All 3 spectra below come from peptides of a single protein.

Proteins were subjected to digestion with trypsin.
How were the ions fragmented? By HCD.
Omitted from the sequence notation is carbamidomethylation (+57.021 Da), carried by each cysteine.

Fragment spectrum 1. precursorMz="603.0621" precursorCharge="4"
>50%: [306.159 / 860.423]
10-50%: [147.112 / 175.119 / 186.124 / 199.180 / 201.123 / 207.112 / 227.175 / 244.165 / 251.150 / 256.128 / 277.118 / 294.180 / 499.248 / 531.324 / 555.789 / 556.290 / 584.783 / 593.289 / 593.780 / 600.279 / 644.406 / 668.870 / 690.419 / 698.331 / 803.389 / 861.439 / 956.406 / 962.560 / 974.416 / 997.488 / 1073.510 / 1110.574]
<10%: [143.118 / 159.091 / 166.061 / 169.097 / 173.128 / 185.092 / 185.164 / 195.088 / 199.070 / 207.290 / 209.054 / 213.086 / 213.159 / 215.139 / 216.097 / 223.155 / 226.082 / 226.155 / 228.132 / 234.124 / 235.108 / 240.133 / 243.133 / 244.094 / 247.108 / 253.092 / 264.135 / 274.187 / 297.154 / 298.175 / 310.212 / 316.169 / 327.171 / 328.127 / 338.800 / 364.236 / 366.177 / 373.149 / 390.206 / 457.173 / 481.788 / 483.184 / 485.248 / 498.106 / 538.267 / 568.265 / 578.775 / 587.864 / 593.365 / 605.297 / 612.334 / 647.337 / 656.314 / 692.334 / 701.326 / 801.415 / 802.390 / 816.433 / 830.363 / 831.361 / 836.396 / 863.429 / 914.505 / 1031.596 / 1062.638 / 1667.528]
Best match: SFIHDTESGVLILHGPTALDMR (99%)
Annotation: y1 (175.12); int(VL-CO) (185.16); int(HG) (195.09); int(LI-CO) (199.18); a2 (207.11); int(VL) (213.16); int(IH-CO) (223.16); int(LI) (227.18); b4-H2O++ (234.12); b2 (235.11); b4++ (243.13); int(IH) (251.15); int(HD) (253.09); int(GPT) (256.13); y2 (306.16); int(ILH) (364.24); int(IHD) (366.18); int(HDTE) (483.18); b4 (485.25); y9++ (499.25); y10++ (555.79); y10++ isotope (556.29); b11-H2O++ (584.78); b11++ (593.78); b5 (600.28); y5 (605.30); y11++ (612.33); y12++ (668.87); b6 (701.33); b7 (830.36); y8 (860.42); b9-H2O (956.41); b9 (974.42); y9 (997.49); b10 (1073.51); y10 (1110.57)

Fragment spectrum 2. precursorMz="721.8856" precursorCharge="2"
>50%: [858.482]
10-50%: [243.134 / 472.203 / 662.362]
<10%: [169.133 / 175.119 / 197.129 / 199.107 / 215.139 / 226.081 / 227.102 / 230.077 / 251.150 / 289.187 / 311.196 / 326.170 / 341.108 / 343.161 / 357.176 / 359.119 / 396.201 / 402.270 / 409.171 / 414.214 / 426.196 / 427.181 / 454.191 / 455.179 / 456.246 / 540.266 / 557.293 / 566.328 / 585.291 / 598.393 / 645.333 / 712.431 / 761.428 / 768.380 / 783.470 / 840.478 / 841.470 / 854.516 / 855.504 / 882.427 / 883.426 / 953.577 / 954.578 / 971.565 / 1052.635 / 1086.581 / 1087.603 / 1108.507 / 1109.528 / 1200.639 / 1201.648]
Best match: LENDIPVPGSVFR (99%)
Annotation: int(PV-CO) (169.13); y1 (175.12); int(PV) (197.13); a2 (215.14); int(ND) (230.08); b2 (243.13); int(DIP) (326.17); int(END-H2O) (341.11); int(NDI) (343.16); b3 (357.18); int(END) (359.12); b4-H2O (454.19); b4-NH3 (455.18); b4 (472.20); a5 (557.29); b5 (585.29); y6-NH3 (645.33); y6 (662.36); y7 (761.43); y8-H2O (840.48); y8 (858.48); y9 (971.57); y11 (1200.64); y11 isotope (1201.65)
Probably mixed in: HLYPWANPEVVAANPVIAAK, 3+, precursor 720.73. Ions: b2 (251.15); y3 (289.19); y4 (402.27); b3 (414.21); y6 (598.39); y7 (712.43); b6 (768.38); y8 (783.47); b7 (882.43); y10 (953.58)

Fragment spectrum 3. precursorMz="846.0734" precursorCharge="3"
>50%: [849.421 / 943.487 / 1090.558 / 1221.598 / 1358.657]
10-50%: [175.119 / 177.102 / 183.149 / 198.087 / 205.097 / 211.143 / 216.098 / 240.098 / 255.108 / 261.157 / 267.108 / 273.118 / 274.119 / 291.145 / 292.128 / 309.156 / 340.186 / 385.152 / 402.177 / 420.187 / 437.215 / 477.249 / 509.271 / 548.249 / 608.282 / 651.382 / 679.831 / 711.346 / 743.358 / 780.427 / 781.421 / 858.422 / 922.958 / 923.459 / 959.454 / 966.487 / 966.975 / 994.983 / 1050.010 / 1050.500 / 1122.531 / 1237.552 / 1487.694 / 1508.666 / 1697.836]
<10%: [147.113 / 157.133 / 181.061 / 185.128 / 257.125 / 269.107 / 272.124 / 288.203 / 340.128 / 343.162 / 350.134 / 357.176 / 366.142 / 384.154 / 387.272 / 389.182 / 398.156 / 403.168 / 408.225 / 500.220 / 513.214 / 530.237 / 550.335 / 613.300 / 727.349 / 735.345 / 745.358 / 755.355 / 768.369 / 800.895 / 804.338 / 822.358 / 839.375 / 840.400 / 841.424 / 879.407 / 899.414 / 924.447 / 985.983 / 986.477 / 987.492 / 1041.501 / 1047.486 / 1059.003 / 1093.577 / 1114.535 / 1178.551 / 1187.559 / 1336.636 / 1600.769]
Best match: FGSQQGSFPIEHMFYETYVLR (99%)
Annotation: y1 (175.12); a2 (177.10); int(PI-CO) (183.15); int(SQ-H2O) (198.09); b2 (205.10); int(PI) (211.14); int(SQ) (216.10); int(GSQ-H2O) (255.11); int(QQ) (257.13); int(EH) (267.11); int(HM) (269.11); int(GSQ) (273.12); b3-H2O (274.12); y2 (288.20); b3 (292.13); int(PIE) (340.19); y3 (387.27); int(GSFP) (389.18); b4-H2O (402.18); b4 (420.19); int(PIEH) (477.25); b5-H2O (530.24); b5 (548.25); y4 (550.34); int(PIEHM) (608.28); y5 (651.38); y10++ (679.83); y11-H2O++ (735.35); int(PIEHMF) (755.36); y6 (780.43); y12++ (800.90); b8 (839.38); parent-NH3+++ (840.40); y13++ (849.42); y14++ (922.96); y14++ isotope (923.46); y7 (943.49); y16-H2O++ (985.98); y16-NH3++ (986.48); y16++ (994.98); y17-H2O++ (1050.01); y17-NH3++ (1050.50); y17++ (1059.00); y8 (1090.56); y18-NH3++ (1114.54); b11 (1178.55); y9 (1221.60); y10 (1358.66); y11 (1487.69); y12 (1600.77); y13 (1697.84)

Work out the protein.
PLD phosphodiesterase domain-containing protein (Bd1257, Q6MNJ6, Bdellovibrio bacteriovorus).

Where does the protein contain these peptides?
FGSQQGSFPIEHMFYETYVLR (138-158), LENDIPVPGSVFR (159-171), SFIHDTESGVLILHGPTALDMR (675-696).

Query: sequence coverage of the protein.
8% of the sequence (56 out of 730 residues).